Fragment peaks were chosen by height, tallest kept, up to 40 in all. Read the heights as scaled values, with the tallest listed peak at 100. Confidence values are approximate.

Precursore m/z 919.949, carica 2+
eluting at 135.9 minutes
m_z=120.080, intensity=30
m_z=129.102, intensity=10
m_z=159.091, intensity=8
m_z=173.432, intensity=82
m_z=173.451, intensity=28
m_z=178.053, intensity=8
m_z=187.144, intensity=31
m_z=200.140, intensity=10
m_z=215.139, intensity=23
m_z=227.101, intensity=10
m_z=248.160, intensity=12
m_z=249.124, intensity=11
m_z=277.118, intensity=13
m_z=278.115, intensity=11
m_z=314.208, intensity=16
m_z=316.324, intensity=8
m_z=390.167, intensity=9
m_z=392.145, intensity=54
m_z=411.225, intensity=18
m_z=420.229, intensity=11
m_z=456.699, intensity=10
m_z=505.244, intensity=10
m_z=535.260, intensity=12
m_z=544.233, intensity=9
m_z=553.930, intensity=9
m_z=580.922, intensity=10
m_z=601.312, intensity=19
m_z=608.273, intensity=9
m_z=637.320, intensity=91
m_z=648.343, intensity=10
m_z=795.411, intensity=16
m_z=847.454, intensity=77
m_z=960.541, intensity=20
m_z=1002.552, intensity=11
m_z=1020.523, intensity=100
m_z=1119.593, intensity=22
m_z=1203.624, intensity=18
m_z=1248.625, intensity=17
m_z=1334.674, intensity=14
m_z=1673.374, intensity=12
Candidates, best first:
  FEDLMENLPLPEYTK (99%)
Molecular formula: C84H127N17O27S
Matched intensity: 42%
Bond coverage: 9 of 14
Protein match: Lysine-specific demethylase 3B (Kdm3b, Q6ZPY7)
Residues: 1503-1517
Residues the ladder does not order: F1-E2, E6-N7, P9-L10, P11-E12, T14-K15
Fragment assignments: y5 = 637.32 | y7 = 847.45 | b3 = 392.15 | F immonium = 120.08 | y8 = 960.54 | y10 = 1203.62 | y3 = 411.23 | y11 = 1334.67 | b2 = 277.12 | y2 = 248.16 | a2 = 249.12 | y1-H2O = 129.10 | int(PEY) = 390.17
Likely also present: TLVNYEVPQFLDC[+57.0215]LK (2+), giving b2 = 215.14 | b3 = 314.21 | y3 = 420.23 | y5 = 648.34 | y6 = 795.41 | y8 = 1020.52 | y9 = 1119.59 | y10 = 1248.63

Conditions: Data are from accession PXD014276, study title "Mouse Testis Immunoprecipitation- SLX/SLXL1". Sampled organism(s): Mus musculus. The sample: material: testis lysate; treatment: SLX/SLXL1 antibody immunoprecipitation. Peptides were produced with trypsin as the protease. Fragmentation was carried out by HCD.